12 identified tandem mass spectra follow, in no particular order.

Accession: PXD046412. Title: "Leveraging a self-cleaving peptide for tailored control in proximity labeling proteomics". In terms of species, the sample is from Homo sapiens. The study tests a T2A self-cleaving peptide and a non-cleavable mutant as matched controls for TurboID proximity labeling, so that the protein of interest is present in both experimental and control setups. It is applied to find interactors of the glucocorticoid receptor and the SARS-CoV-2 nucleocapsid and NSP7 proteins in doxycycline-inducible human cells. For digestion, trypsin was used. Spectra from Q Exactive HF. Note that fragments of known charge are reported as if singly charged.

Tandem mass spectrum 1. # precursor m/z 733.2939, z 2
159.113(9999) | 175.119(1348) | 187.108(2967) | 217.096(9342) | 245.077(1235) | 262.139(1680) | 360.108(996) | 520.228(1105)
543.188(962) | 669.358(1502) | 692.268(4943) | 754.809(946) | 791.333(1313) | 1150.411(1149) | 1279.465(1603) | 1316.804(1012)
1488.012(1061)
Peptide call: SVEDDEVGDEEDK
ID confidence: 90%
Modifications: none
Molecular formula: C57H88N14O31
Intensity explained: 58%
Peaks accounted for: 159.113 -> a2; 187.108 -> b2; 245.077 -> int(ED); 262.139 -> y2; 520.228 -> y4; 692.268 -> y6; 791.333 -> y7; 1279.465 -> y11

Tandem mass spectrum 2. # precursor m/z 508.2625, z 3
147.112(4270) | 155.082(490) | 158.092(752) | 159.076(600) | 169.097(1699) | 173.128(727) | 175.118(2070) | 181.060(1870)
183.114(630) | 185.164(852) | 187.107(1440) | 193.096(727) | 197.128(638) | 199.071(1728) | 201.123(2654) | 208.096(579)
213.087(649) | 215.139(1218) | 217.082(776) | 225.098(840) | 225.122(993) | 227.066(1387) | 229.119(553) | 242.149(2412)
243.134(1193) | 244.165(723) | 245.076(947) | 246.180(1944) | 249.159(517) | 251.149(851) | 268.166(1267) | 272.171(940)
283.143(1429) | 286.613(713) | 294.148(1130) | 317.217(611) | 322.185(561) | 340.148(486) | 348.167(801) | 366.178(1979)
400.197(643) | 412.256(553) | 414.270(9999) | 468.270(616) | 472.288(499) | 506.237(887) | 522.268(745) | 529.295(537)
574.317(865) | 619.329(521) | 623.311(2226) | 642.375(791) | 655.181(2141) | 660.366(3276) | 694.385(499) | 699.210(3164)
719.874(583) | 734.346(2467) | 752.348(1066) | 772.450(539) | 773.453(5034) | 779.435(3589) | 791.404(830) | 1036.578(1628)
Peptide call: EDLETGVHLDPAVK
ID confidence: 99%
Modifications: none
Molecular formula: C66H107N17O24
Intensity explained: 34%
Peaks accounted for: 147.112 -> y1; 217.082 -> a2; 227.066 -> b2-H2O; 245.076 -> b2; 246.180 -> y2; 268.166 -> int(PAV); 317.217 -> y3; 340.148 -> b3-H2O; 366.178 -> int(HLD); 414.270 -> y4; 468.270 -> y9++; 529.295 -> y5; 642.375 -> y6; 779.435 -> y7; 1036.578 -> y10

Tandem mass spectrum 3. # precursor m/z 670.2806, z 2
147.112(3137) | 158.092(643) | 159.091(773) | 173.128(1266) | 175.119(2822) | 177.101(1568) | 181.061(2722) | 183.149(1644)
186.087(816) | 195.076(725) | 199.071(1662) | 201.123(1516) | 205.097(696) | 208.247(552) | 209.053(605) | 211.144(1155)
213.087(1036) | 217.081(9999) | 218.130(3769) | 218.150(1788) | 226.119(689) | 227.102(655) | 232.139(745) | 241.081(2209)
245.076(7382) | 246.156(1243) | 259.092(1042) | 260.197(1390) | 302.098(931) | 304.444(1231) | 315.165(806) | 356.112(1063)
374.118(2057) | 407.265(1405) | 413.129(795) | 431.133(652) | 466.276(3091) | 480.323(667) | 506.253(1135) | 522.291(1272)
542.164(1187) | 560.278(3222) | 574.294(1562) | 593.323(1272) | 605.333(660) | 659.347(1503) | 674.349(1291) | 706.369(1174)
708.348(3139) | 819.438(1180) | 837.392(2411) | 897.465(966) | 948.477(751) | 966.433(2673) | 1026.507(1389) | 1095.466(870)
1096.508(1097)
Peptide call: DEEEEDADFLK
ID confidence: 99%
Modifications: none
Molecular formula: C56H82N12O26
Intensity explained: 41%
Peaks accounted for: 147.112 -> y1; 217.081 -> a2; 245.076 -> b2; 260.197 -> y2; 302.098 -> int(DAD); 356.112 -> b3-H2O; 374.118 -> b3; 407.265 -> y3; 522.291 -> y4; 593.323 -> y5; 708.348 -> y6; 837.392 -> y7; 966.433 -> y8; 1095.466 -> y9

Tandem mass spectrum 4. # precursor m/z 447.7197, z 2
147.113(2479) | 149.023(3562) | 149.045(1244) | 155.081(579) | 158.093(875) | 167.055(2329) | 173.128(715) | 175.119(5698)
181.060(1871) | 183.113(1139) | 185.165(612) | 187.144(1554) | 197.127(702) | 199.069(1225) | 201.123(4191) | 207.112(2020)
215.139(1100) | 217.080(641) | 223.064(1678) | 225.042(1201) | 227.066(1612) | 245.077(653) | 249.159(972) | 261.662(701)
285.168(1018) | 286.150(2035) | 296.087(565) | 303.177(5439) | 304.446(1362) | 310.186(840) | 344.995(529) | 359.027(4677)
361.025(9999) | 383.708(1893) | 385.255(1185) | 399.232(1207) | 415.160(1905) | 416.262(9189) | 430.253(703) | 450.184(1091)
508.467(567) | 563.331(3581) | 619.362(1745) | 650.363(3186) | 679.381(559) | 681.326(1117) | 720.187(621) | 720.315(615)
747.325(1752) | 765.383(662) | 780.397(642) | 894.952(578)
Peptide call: EDSFLQR
ID confidence: 99%
Modifications: none
Molecular formula: C38H59N11O14
Intensity explained: 37%
Peaks accounted for: 158.093 -> y1-NH3; 175.119 -> y1; 217.080 -> a2; 227.066 -> b2-H2O; 245.077 -> b2; 285.168 -> y2-H2O; 286.150 -> y2-NH3; 303.177 -> y2; 399.232 -> y3-NH3; 416.262 -> y3; 563.331 -> y4; 650.363 -> y5; 720.315 -> b6; 765.383 -> y6

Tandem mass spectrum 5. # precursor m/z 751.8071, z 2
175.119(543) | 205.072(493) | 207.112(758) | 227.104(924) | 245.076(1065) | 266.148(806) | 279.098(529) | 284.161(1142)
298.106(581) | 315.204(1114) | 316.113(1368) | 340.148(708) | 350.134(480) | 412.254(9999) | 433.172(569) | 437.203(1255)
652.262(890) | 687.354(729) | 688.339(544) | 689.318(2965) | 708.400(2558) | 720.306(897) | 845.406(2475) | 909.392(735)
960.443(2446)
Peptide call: EDAYDGVTSENM[Oxidation]R
ID confidence: 90%
Modifications: oxidation on M12
Molecular formula: C59H91N17O27S
Intensity explained: 29%
Peaks accounted for: 175.119 -> y1; 245.076 -> b2; 298.106 -> b3-H2O; 316.113 -> b3; 652.262 -> y5; 689.318 -> y6-CH4SO; 845.406 -> y8-CH4SO; 909.392 -> y8

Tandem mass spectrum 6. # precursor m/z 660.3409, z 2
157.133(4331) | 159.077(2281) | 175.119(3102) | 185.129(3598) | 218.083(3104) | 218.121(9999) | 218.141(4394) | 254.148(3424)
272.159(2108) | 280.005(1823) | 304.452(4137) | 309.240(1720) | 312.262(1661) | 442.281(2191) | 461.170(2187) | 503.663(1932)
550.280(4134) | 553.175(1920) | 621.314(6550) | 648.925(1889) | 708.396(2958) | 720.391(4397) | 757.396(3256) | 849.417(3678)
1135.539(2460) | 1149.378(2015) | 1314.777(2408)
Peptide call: LASAQEVAGSTSAK
ID confidence: 90%
Modifications: none
Molecular formula: C54H94N16O22
Intensity explained: 40%
Peaks accounted for: 157.133 -> a2; 185.129 -> b2; 254.148 -> b3-H2O; 272.159 -> b3; 550.280 -> y6; 621.314 -> y7; 720.391 -> y8; 849.417 -> y9; 1135.539 -> y12

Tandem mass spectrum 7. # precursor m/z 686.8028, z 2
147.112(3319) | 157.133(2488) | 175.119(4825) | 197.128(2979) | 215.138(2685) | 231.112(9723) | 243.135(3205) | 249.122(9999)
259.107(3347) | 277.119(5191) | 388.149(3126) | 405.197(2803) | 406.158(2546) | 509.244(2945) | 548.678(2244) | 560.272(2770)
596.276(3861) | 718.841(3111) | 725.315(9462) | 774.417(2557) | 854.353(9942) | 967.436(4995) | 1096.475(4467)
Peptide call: EFELEESYNGR
ID confidence: 99%
Modifications: none
Molecular formula: C59H85N15O23
Intensity explained: 63%
Peaks accounted for: 175.119 -> y1; 249.122 -> a2; 259.107 -> b2-H2O; 277.119 -> b2; 388.149 -> b3-H2O; 406.158 -> b3; 509.244 -> y4; 596.276 -> y5; 725.315 -> y6; 854.353 -> y7; 967.436 -> y8; 1096.475 -> y9

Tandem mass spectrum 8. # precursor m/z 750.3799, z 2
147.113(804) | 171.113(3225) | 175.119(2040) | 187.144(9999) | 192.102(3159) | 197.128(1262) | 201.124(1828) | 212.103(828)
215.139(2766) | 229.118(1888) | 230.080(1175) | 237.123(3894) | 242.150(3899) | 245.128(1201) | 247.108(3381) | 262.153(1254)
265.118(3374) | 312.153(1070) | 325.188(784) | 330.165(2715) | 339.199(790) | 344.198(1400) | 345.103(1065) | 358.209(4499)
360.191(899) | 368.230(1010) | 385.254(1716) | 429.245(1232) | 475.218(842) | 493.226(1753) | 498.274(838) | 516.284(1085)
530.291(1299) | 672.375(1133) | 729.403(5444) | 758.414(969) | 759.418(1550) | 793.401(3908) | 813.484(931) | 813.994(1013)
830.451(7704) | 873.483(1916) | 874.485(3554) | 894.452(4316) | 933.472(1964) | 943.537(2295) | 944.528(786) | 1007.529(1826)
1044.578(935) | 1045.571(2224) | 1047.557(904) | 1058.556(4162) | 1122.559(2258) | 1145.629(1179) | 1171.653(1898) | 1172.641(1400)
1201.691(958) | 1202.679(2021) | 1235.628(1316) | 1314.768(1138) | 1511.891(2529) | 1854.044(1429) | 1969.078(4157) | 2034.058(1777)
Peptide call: YTLDLTGGM[Oxidation]FPLR
ID confidence: 99%
Modifications: oxidation on M9
Molecular formula: C68H106N16O20S
Intensity explained: 44%
Peaks accounted for: 175.119 -> y1; 237.123 -> a2; 247.108 -> b2-H2O; 265.118 -> b2; 312.153 -> int(TLD-H2O); 330.165 -> int(TLD); 358.209 -> int(FPL); 360.191 -> b3-H2O; 368.230 -> y3-NH3; 385.254 -> y3; 475.218 -> b4-H2O; 493.226 -> b4; 729.403 -> y7-CH4SO; 793.401 -> y7; 830.451 -> y8-CH4SO; 894.452 -> y8; 943.537 -> y9-CH4SO; 1007.529 -> y9; 1058.556 -> y10-CH4SO; 1122.559 -> y10; 1235.628 -> y11

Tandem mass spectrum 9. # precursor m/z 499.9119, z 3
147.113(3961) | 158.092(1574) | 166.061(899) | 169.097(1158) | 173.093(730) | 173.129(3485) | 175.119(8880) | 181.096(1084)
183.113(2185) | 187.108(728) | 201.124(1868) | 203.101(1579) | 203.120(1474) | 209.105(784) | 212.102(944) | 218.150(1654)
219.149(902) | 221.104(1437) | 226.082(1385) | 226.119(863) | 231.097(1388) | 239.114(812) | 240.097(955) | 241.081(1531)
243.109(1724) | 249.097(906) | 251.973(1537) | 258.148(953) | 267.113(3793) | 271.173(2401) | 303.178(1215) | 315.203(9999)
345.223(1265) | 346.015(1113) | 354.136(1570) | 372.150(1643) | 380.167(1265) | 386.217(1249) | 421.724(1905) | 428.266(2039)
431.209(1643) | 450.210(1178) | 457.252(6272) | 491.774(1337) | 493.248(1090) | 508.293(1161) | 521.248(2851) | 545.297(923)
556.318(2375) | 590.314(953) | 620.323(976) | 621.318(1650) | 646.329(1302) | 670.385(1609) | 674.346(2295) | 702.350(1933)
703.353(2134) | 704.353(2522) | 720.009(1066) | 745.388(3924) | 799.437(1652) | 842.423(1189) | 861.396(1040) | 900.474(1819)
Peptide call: NQHLQEQVAM[Oxidation]QR
ID confidence: 99%
Modifications: oxidation on M10
Molecular formula: C60H100N22O21S
Intensity explained: 29%
Peaks accounted for: 158.092 -> y1-NH3; 175.119 -> y1; 226.082 -> b2-NH3; 243.109 -> b2; 303.178 -> y2; 380.167 -> b3; 386.217 -> y3-CH4SO; 450.210 -> y3; 457.252 -> y4-CH4SO; 493.248 -> b4; 521.248 -> y4; 556.318 -> y5-CH4SO; 620.323 -> y5; 621.318 -> b5; 861.396 -> b7-NH3

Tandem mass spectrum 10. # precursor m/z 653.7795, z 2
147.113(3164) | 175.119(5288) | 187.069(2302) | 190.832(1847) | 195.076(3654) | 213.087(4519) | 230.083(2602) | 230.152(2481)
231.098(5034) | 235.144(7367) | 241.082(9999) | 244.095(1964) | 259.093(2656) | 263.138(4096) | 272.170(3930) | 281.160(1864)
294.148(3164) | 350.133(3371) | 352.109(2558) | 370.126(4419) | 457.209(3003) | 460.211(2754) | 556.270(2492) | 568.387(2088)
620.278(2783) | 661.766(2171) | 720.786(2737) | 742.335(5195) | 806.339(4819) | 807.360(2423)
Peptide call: EEELGEYYM[Oxidation]K
ID confidence: 99%
Modifications: oxidation on M9
Molecular formula: C57H83N11O22S
Intensity explained: 50%
Peaks accounted for: 147.113 -> y1; 230.152 -> y2-CH4SO; 231.098 -> a2; 241.082 -> b2-H2O; 259.093 -> b2; 294.148 -> y2; 350.133 -> int(GEY); 370.126 -> b3-H2O; 457.209 -> y3; 460.211 -> y7++; 620.278 -> y4; 742.335 -> y6-CH4SO; 806.339 -> y6

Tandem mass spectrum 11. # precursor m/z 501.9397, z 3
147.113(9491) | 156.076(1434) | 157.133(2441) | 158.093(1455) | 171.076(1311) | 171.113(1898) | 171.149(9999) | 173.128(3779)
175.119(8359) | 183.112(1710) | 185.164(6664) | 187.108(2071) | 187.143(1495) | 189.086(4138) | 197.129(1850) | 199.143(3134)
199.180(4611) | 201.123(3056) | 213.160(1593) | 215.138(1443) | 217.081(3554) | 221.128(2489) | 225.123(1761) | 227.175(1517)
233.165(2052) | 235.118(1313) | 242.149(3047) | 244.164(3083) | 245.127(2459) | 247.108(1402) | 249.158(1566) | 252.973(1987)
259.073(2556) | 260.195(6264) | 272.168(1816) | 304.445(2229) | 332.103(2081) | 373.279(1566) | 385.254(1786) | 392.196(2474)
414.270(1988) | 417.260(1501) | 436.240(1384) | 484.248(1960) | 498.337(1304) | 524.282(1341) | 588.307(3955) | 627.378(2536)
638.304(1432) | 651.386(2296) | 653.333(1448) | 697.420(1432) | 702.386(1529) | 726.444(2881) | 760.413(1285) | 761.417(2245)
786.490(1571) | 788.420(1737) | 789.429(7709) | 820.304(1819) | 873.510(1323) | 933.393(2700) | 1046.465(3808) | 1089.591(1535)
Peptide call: VVSEDTSHYILIK
ID confidence: 99%
Modifications: none
Molecular formula: C68H110N16O22
Intensity explained: 22%
Peaks accounted for: 147.113 -> y1; 171.149 -> a2; 187.143 -> y3++; 199.143 -> b2; 260.195 -> y2; 373.279 -> y3; 653.333 -> y11++; 786.490 -> y6; 873.510 -> y7; 1089.591 -> y9

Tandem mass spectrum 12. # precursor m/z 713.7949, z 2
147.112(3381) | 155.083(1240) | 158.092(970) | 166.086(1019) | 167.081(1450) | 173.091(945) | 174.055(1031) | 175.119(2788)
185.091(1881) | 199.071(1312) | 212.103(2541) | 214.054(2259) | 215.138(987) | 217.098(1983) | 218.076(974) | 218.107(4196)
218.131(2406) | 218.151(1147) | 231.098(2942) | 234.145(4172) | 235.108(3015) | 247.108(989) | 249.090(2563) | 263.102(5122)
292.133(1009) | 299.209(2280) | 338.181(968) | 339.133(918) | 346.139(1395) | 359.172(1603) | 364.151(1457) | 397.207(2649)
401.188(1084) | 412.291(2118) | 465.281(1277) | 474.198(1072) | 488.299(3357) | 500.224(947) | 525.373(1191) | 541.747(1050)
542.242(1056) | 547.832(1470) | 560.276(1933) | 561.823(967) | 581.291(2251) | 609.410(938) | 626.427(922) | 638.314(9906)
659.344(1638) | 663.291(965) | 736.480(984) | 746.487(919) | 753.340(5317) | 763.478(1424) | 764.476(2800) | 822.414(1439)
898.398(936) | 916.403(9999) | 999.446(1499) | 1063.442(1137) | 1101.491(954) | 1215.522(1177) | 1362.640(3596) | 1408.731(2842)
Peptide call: FDTM[Oxidation]YDGPSYSK
ID confidence: 99%
Modifications: oxidation on M4
Molecular formula: C63H87N13O23S
Intensity explained: 40%
Peaks accounted for: 147.112 -> y1; 234.145 -> y2; 235.108 -> a2; 263.102 -> b2; 346.139 -> b3-H2O; 364.151 -> b3; 397.207 -> y3; 581.291 -> y5; 638.314 -> y6; 753.340 -> y7; 898.398 -> y8-H2O; 916.403 -> y8; 999.446 -> y9-CH4SO; 1063.442 -> y9; 1215.522 -> y11-CH4SO